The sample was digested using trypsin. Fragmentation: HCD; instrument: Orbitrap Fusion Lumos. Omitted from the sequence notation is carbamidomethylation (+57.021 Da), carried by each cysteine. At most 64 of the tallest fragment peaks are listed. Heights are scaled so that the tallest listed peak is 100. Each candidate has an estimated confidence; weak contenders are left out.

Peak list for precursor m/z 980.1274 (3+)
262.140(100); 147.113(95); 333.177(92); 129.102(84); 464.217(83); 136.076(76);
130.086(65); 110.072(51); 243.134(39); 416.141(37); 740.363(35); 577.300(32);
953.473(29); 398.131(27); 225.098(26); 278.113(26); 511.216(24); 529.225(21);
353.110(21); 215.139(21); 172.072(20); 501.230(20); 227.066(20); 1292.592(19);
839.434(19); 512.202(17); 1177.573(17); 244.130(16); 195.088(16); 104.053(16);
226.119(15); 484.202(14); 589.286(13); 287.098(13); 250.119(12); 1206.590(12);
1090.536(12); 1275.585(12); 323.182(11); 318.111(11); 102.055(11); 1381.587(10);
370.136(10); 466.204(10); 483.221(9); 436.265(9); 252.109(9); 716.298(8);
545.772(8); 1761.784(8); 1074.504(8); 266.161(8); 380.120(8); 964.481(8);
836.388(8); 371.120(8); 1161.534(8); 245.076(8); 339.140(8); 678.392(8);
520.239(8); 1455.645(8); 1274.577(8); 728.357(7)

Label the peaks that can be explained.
[(147.113, "y1"), (262.140, "y2"), (333.177, "y3"), (464.217, "y4"), (577.300, "y5"), (740.363, "y6"), (839.434, "y7"), (953.473, "y8"), (1090.536, "y9"), (545.772, "y9(2+)"), (1177.573, "y10"), (589.286, "y10(2+)"), (1292.592, "y11"), (1455.645, "y12"), (245.076, "b2"), (416.141, "b4"), (529.225, "b5"), (836.388, "b8"), (964.481, "b9"), (129.102, "y1-H2O"), (130.086, "y1-NH3"), (244.130, "y2-H2O"), (1274.577, "y11-H2O"), (227.066, "b2-H2O"), (398.131, "b4-H2O"), (511.216, "b5-H2O"), (512.202, "b5-NH3"), (102.055, "a1"), (501.230, "a5"), (172.072, "internal-GN"), (195.088, "internal-GH"), (215.139, "internal-LE-CO"), (225.098, "internal-SH"), (243.134, "internal-LE"), (250.119, "internal-YN-CO"), (252.109, "internal-HN"), (266.161, "internal-HK"), (278.113, "internal-YN"), (287.098, "internal-DGN"), (318.111, "internal-MAD"), (323.182, "internal-GHK"), (339.140, "internal-SHN"), (436.265, "internal-LGHK"), (520.239, "internal-LEYN"), (104.053, "immonium M"), (110.072, "immonium H"), (136.076, "immonium Y")]

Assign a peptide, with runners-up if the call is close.
EDGNILGHKLEYNYN[Deamidated]SHNVYIMADK (0.98)

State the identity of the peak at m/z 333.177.
m/z 333.177 corresponds to y3, i.e. the last 3 residues (ADK), charge 1+.

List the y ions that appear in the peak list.
y1, y2, y3, y4, y5, y6, y7, y8, y9, y10, y11 and y12.

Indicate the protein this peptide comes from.
Green fluorescent protein (GFP, P42212, Aequorea victoria), residues 132 to 156.